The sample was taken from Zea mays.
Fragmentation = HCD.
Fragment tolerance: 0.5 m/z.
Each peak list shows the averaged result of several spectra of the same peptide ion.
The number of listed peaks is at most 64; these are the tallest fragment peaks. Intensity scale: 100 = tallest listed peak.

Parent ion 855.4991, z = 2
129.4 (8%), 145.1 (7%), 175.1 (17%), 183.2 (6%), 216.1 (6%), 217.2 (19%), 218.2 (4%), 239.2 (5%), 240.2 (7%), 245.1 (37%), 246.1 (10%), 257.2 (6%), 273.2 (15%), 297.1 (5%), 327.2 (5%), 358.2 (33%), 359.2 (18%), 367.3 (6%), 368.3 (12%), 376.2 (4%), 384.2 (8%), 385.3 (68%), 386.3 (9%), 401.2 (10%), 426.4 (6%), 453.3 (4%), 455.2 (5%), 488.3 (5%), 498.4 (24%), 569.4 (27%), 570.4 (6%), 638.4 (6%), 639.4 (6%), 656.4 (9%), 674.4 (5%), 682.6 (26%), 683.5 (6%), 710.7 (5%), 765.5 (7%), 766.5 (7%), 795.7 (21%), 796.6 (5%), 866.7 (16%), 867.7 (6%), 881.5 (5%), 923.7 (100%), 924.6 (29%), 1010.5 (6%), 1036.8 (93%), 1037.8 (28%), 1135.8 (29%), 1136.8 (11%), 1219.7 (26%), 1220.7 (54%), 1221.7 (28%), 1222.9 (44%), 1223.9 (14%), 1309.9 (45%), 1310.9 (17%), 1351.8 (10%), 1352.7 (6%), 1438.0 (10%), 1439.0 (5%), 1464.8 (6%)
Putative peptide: SGQQSSVLGALLAIPLR (confidence 0.99)
Chemical formula: C75H132N22O23 | Intensity explained: 71%
Fragment matches: 145.1 b2+, 175.1 y1+, 245.1 a3+, 273.2 b3+, 367.3 y3-H2O+, 368.3 y3-NH3+, 384.2 b4-NH3+, 385.3 y3+, 386.3 y3+ 13C, 401.2 b4+, 488.3 b5+, 498.4 y4+, 569.4 y5+, 570.4 y5+ 13C, 656.4 b7-H2O+, 674.4 b7+, 682.6 y6+, 683.5 y6+ 13C, 710.7 y14-H2O++, 795.7 y7+, 796.6 y7+ 13C, 866.7 y8+, 867.7 y8+ 13C, 923.7 y9+, 924.6 y9+ 13C, 1010.5 b11-H2O+, 1036.8 y10+, 1037.8 y10+ 13C, 1135.8 y11+, 1136.8 y11+ 13C, 1222.9 y12+, 1223.9 y12+ 13C, 1309.9 y13+, 1310.9 y13+ 13C, 1438.0 y14+, 1439.0 y14+ 13C